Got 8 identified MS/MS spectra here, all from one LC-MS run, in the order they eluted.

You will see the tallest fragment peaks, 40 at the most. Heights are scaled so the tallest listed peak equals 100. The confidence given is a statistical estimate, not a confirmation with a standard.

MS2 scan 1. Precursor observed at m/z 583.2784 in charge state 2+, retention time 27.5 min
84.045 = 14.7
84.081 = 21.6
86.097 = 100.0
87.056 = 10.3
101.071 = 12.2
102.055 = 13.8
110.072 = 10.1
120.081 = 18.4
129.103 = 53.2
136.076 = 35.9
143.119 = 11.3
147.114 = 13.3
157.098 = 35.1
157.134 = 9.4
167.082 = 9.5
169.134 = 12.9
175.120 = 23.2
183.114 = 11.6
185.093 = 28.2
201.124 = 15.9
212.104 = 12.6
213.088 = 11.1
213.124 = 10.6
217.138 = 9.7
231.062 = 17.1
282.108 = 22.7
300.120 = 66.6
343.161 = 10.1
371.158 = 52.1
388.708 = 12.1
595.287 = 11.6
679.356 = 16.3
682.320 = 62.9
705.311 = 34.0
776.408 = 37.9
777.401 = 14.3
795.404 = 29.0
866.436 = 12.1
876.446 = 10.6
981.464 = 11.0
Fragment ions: y1 (175.12); y5 (682.32); y7 (866.44); b2 (213.09); b3 (300.12); b3-H2O (282.11); a2 (185.09); imm. E-H2O (84.05); imm. L/I (86.10); imm. N (87.06); imm. E (102.06); imm. Y (136.08)
Candidate sequences:
1. DPSLAYETNR - 0.85
2. DPSALYETNR - 0.05
Two adjacent residues could be the other way round.

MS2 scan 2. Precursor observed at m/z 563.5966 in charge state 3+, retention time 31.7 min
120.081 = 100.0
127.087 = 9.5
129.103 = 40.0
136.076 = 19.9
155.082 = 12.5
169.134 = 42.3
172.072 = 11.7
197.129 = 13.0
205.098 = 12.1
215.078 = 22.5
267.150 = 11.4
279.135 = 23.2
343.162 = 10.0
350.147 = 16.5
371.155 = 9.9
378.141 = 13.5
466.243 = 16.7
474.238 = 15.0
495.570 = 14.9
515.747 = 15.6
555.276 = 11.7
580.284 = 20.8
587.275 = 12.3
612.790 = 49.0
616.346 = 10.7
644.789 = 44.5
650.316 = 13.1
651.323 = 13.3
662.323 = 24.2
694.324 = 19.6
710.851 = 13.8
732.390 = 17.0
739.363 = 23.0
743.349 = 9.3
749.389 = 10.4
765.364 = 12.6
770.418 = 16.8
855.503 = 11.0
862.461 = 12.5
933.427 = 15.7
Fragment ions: y10++ (587.28); y11++ (644.79); y12++ (694.32); y13+++ (495.57); b2 (205.10); y1-H2O (129.10); y7-CH4SO (765.36); y10-CH4SO++ (555.28); y11-CH4SO++ (612.79); y12-CH4SO++ (662.32); imm. F (120.08)
Candidate sequences:
1. FGPVDTSRPGM(ox)FSM(ox)K - 0.90

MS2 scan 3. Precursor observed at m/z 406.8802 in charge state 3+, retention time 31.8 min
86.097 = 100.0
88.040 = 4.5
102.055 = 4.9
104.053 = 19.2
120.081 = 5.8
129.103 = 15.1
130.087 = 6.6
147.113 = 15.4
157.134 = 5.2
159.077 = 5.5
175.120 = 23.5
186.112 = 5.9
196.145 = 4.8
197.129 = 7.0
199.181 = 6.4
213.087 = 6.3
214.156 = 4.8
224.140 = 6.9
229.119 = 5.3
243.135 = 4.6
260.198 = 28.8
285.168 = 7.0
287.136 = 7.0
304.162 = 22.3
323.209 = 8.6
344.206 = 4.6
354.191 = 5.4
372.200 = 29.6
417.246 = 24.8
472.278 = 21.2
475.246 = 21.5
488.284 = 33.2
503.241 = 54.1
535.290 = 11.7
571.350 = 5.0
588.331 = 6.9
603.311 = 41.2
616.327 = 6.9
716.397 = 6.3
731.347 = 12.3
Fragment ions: y1 (175.12); y2 (304.16); y3 (417.25); y4 (488.28); y5 (603.31); y6 (716.40); b2 (285.17); b3 (372.20); b4 (503.24); b5 (616.33); b6 (731.35); y2-NH3 (287.14); b3-H2O (354.19); a3 (344.21); a4 (475.25); a5 (588.33); internal-LD (229.12); internal-IE (243.14); imm. L/I (86.10); imm. D (88.04); imm. E (102.06); imm. M (104.05)
Candidate sequences:
1. RQSMLDAIER - 0.99

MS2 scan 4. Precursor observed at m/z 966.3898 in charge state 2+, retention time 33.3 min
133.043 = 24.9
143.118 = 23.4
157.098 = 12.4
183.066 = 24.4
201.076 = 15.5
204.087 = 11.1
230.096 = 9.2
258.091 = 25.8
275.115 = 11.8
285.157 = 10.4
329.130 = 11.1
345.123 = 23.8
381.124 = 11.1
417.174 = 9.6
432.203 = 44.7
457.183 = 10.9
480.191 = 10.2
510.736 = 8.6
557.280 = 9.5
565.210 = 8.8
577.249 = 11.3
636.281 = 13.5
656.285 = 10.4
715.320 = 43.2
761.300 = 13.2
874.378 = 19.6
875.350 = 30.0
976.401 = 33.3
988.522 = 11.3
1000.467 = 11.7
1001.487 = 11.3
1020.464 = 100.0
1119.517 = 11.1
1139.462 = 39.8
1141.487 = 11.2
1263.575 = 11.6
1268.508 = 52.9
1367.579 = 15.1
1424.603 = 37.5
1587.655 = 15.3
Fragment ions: y3 (432.20); y6 (715.32); y7 (875.35); y8 (976.40); y9 (1139.46); y10 (1268.51); y11 (1367.58); y12 (1424.60); y13 (1587.66); b3 (345.12); b5 (565.21); y8-NH3++ (480.19); a2 (157.10); internal-PC(cam)-CO (230.10); internal-PC(cam) (258.09); internal-C(cam)PA (329.13); internal-C(cam)YG (381.12); internal-PC(cam)YGV (577.25); imm. C(cam) (133.04)
Candidate sequences:
1. SPC(cam)YGVEYTC(cam)PADC(cam)PR - 0.99

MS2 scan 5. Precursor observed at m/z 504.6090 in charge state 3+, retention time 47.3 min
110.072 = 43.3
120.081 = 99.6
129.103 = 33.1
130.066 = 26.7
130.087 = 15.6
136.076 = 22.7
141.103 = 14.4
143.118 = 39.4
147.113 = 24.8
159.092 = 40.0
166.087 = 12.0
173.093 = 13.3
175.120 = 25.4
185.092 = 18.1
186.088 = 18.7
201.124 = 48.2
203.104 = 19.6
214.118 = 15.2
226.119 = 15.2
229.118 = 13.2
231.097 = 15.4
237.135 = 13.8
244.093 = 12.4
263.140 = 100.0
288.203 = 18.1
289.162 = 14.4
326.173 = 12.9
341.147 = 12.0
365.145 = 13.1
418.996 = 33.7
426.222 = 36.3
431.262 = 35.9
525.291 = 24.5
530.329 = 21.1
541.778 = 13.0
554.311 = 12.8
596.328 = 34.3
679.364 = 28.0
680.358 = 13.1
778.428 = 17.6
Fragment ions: y1 (147.11); y4 (431.26); y5 (530.33); b5 (554.31); y1-H2O (129.10); y1-NH3 (130.09); b7-NH3++ (426.22); a2 (143.12); imm. H (110.07); imm. F (120.08); imm. W (159.09)
Candidate sequences:
1. GLVHFQWNVGQVK - 0.90

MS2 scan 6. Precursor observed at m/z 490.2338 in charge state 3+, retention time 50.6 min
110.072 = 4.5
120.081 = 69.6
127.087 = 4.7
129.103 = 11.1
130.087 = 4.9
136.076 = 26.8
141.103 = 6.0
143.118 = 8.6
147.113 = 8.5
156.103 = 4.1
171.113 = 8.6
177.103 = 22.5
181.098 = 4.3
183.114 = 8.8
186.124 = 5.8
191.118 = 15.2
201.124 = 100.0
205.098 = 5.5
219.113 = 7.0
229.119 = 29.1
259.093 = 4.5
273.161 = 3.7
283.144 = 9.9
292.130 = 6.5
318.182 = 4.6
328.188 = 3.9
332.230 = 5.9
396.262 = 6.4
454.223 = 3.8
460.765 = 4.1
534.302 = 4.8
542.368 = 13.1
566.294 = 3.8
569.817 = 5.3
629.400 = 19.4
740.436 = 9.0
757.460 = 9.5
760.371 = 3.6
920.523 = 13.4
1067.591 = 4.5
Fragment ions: y1 (147.11); y5 (566.29); y7 (760.37); y8++ (454.22); b2 (205.10); y1-H2O (129.10); y1-NH3 (130.09); a2 (177.10); imm. H (110.07); imm. F (120.08)
Candidate sequences:
1. GFEEVFGHGFNTK - 0.90

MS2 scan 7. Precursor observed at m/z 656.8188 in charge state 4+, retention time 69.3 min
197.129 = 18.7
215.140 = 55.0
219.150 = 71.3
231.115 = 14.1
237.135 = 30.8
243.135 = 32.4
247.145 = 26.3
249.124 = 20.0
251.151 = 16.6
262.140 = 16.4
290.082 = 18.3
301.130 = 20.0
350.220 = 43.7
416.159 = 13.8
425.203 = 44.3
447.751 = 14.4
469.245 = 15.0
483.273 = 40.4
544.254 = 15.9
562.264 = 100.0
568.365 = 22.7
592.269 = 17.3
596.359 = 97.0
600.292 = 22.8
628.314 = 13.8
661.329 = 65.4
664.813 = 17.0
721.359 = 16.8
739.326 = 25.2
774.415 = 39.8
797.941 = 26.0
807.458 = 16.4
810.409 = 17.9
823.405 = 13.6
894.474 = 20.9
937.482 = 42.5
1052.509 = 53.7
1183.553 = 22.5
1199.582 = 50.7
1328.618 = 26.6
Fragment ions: y2 (262.14); y3 (425.20); y4 (562.26); y5 (661.33); y6 (774.42); y7 (937.48); y7++ (469.25); y8 (1052.51); y9 (1199.58); y9++ (600.29); y10 (1328.62); y10++ (664.81); y11++ (721.36); b2 (247.15); b4 (483.27); b5 (596.36); b7 (807.46); b8++ (447.75); b10 (1183.55); y4-H2O (544.25); a2 (219.15); a5 (568.37); internal-EI-CO (215.14); internal-VH (237.14); internal-EI (243.14); internal-HL (251.15); internal-C(cam)E (290.08); internal-HY (301.13); internal-VHL (350.22); internal-HYD (416.16)
Candidate sequences:
1. FVVHLPNSC(cam)EIEFDYLVHYDK - 0.99

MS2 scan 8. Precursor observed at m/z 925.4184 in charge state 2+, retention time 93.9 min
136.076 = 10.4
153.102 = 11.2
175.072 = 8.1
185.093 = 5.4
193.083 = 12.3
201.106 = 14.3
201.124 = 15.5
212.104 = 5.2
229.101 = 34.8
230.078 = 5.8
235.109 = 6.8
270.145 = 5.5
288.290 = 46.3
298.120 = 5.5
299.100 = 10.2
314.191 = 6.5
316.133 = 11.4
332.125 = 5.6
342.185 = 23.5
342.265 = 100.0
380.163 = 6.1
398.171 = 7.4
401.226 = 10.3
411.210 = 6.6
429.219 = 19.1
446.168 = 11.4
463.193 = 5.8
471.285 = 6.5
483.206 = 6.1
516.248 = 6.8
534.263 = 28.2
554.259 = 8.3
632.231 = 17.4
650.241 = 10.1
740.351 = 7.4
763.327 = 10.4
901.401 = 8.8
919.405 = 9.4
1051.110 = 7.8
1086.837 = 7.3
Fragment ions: y2 (193.08); y5 (534.26); b3 (230.08); b7 (650.24); b8 (763.33); b10 (919.41); y2-H2O (175.07); y5-H2O (516.25); b4-H2O (299.10); b5-H2O (446.17); b7-H2O (632.23); b10-H2O (901.40); internal-SPM-H2O (298.12); internal-SPM (316.13); internal-PMI (342.19); internal-YFS-H2O (380.16); internal-YFS (398.17); internal-SPMI (429.22); imm. Y (136.08)
Candidate sequences:
1. DGGSFDAIGVYFSPMISS - 0.90

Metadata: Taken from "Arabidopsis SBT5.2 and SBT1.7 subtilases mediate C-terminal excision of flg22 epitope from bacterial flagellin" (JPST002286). Apoplastic fluid or o-chlorophenol-extracted culture medium proteins (or gel pieces) reduced with TCEP, alkylated, Lys-C/trypsin digested, C18 desalted; flagellin digests extracted without trypsin. Nano-LC C18, Q Exactive DDA, HCD top10. Sample conditions: organism: Arabidopsis thaliana; strain: Columbia; material: submerged culture medium; genotype: wild type; medium: B5 liquid medium with 1% sucrose; extract: Lys-C/trypsin digest. Protease for the digest: trypsin. Spectra were acquired by HCD fragmentation; the instrument was Q Exactive.